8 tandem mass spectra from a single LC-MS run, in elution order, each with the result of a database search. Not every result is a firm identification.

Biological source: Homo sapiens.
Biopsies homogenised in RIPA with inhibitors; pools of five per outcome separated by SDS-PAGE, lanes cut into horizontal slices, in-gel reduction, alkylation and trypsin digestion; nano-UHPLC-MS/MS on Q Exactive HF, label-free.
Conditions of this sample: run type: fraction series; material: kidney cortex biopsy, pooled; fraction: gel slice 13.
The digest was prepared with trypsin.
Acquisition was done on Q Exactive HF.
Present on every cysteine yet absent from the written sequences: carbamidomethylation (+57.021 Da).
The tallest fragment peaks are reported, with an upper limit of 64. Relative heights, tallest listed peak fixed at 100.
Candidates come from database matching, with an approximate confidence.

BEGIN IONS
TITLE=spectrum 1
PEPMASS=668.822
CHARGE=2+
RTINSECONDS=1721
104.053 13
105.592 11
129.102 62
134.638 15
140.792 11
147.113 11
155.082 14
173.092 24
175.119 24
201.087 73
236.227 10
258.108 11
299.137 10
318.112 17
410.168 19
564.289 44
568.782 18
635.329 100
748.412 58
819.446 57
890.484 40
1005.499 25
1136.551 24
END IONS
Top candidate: AEMDAAIASCK[+14.0157]R, probability 85%
Calculated monoisotopic mass: 1335.6275 Da
What each peak is: [(104.053, "imm M"), (173.092, "a2"), (175.119, "y1"), (201.087, "b2"), (258.108, "int. DAA"), (318.112, "int. MDA"), (564.289, "y4"), (568.782, "y10++"), (635.329, "y5"), (748.412, "y6"), (819.446, "y7"), (890.484, "y8"), (1005.499, "y9"), (1136.551, "y10")]

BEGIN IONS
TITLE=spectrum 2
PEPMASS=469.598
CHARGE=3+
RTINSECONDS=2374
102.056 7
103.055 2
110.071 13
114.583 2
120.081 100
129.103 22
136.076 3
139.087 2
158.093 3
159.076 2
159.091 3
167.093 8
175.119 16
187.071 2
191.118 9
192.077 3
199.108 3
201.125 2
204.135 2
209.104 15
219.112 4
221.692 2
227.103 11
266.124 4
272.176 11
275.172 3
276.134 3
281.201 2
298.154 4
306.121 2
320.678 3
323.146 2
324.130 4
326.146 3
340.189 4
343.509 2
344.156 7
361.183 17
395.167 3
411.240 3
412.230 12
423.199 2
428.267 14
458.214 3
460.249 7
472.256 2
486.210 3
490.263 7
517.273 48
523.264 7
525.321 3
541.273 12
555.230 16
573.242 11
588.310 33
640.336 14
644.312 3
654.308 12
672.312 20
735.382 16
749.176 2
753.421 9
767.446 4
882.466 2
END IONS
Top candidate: none found

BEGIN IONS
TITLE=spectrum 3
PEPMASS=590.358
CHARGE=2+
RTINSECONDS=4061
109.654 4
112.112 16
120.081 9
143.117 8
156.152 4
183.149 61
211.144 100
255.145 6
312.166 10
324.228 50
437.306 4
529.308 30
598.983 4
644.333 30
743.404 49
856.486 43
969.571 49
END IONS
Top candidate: [+26.0157]-LALLVDTVGPR, probability 85%
Calculated monoisotopic mass: 1178.7023 Da
What each peak is: [(112.112, "a1"), (183.149, "a2"), (211.144, "b2"), (255.145, "y2-NH3"), (312.166, "y3-NH3"), (324.228, "b3"), (529.308, "y5"), (644.333, "y6"), (743.404, "y7"), (856.486, "y8"), (969.571, "y9")]

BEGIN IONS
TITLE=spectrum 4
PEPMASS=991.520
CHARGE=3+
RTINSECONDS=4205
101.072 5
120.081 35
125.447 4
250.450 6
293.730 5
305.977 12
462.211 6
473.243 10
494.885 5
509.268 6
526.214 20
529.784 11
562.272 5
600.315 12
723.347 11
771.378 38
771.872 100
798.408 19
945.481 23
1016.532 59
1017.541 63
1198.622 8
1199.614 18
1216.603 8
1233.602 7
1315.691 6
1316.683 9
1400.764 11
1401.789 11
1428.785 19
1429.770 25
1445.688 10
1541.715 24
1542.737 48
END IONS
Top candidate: LRDADVQFLASVLPPDTDPAFFEHLR at M+3, probability 60%
What each peak is: [(101.072, "imm Q"), (120.081, "imm F"), (473.243, "b8++"), (526.214, "int. PPDTD"), (529.784, "b9++"), (600.315, "b11-NH3++"), (771.378, "y13++"), (798.408, "b7"), (945.481, "b8"), (1016.532, "y8"), (1017.541, "y8 isotope"), (1198.622, "b11-H2O"), (1199.614, "b11-NH3"), (1315.691, "b12"), (1316.683, "b12 isotope"), (1428.785, "b13")]

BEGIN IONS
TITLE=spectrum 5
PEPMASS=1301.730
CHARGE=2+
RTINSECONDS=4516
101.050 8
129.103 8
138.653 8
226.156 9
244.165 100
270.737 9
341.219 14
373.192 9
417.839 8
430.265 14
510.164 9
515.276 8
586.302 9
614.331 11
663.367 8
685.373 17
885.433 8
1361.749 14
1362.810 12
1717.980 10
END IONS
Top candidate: AVLGMAAAAEELLGQHLVQGVISVPK at M+1, probability 55%
What each peak is: [(129.103, "y1-H2O"), (226.156, "y2-H2O"), (244.165, "y2"), (341.219, "b4"), (373.192, "int. LGMA"), (430.265, "y4"), (614.331, "b7"), (685.373, "b8")]

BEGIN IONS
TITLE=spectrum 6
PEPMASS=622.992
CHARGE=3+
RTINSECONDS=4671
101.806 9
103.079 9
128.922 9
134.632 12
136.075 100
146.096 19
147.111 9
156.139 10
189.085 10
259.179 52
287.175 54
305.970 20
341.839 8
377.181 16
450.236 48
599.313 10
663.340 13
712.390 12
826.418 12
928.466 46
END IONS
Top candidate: [+26.0157]-IFYVNYLSELSEHVK, probability 90%
Calculated monoisotopic mass: 1865.9564 Da
What each peak is: [(136.075, "imm Y"), (147.111, "y1"), (259.179, "a2"), (287.175, "b2"), (377.181, "int. YVN"), (450.236, "b3"), (599.313, "y5"), (663.340, "b5"), (712.390, "y6"), (826.418, "b6"), (928.466, "y8")]

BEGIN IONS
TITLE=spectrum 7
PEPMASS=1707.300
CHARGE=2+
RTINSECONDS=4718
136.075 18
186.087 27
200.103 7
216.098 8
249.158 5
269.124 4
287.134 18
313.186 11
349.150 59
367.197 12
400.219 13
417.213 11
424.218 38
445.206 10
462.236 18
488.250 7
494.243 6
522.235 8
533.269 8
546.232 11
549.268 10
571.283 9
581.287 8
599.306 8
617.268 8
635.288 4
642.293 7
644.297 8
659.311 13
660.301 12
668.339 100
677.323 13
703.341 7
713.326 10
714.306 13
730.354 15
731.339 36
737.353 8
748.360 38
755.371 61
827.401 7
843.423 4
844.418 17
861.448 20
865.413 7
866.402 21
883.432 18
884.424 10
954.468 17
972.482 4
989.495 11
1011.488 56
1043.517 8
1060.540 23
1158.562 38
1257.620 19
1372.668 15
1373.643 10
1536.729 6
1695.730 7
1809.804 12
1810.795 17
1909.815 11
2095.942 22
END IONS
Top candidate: ANYLSQALQAGTVWVN[+0.9840]CYDVFGAQSPFGGYK at M+1, probability 90%
Calculated monoisotopic mass: 3411.5870 Da
What each peak is: [(136.075, "imm Y"), (186.087, "b2"), (200.103, "int. QA"), (216.098, "int. SQ"), (269.124, "int. SQA-H2O"), (287.134, "int. SQA"), (313.186, "int. QAL"), (349.150, "b3"), (367.197, "y3"), (400.219, "int. LSQA"), (424.218, "y4"), (445.206, "b4-NH3"), (462.236, "b4"), (522.235, "int. PFGGY"), (549.268, "b5"), (571.283, "y5"), (659.311, "b6-H2O"), (660.301, "b6-NH3"), (668.339, "y6"), (677.323, "b6"), (730.354, "b7-H2O"), (731.339, "b7-NH3"), (737.353, "y7-H2O"), (748.360, "b7"), (755.371, "y7"), (843.423, "b8-H2O"), (844.418, "b8-NH3"), (861.448, "b8"), (865.413, "y8-H2O"), (866.402, "y8-NH3"), (883.432, "y8"), (954.468, "y9"), (972.482, "b9-NH3"), (989.495, "b9"), (1011.488, "y10"), (1043.517, "b10-NH3"), (1060.540, "b10"), (1158.562, "y11"), (1257.620, "y12"), (1372.668, "y13"), (1695.730, "y15"), (1810.795, "y16"), (1909.815, "y17"), (2095.942, "y18")]

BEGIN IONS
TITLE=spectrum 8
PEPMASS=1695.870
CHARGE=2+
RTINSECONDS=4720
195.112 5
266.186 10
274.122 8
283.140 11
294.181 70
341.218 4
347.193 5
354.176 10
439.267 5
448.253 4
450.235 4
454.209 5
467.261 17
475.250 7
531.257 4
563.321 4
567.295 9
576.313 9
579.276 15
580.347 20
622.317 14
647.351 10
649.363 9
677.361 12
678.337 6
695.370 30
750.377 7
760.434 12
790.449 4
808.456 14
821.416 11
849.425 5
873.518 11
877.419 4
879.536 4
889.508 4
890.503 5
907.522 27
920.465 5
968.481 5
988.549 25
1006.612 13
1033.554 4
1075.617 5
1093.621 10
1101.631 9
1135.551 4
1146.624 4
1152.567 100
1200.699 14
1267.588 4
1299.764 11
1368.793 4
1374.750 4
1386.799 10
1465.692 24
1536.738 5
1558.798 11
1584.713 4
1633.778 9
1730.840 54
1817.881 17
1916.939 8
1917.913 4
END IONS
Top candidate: LCPPVPGQALLDLVVSPPAPTDPSFAQFQAEK at M+1, probability 99%
Calculated monoisotopic mass: 3388.7377 Da
What each peak is: [(195.112, "int. PP"), (274.122, "b2"), (283.140, "int. PGQ"), (294.181, "int. PPV"), (347.193, "y3"), (354.176, "int. PGQA"), (448.253, "int. PPVPG"), (454.209, "int. CPPV"), (467.261, "int. PGQAL"), (475.250, "y4"), (531.257, "int. PSFAQ"), (567.295, "b5"), (576.313, "int. PPVPGQ"), (579.276, "int. PPAPTD"), (580.347, "int. PGQALL"), (622.317, "y5"), (750.377, "y6"), (821.416, "y7"), (849.425, "b8"), (920.465, "b9"), (968.481, "y8"), (1033.554, "b10"), (1135.551, "y10-NH3"), (1146.624, "b11"), (1152.567, "y10"), (1267.588, "y11"), (1374.750, "b13"), (1465.692, "y13"), (1536.738, "y14"), (1558.798, "y30++"), (1633.778, "y15"), (1730.840, "y16"), (1817.881, "y17"), (1916.939, "y18")]